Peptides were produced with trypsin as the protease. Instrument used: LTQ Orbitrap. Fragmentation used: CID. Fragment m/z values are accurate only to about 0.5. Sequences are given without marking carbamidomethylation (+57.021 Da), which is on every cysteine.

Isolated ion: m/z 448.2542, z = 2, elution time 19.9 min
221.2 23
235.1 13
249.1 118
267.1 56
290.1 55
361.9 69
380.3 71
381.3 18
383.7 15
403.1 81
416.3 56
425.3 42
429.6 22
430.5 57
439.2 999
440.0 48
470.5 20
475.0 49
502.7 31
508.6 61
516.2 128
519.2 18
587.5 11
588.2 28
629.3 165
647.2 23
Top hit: not identified
Precursor neutral mass: 894.494 Da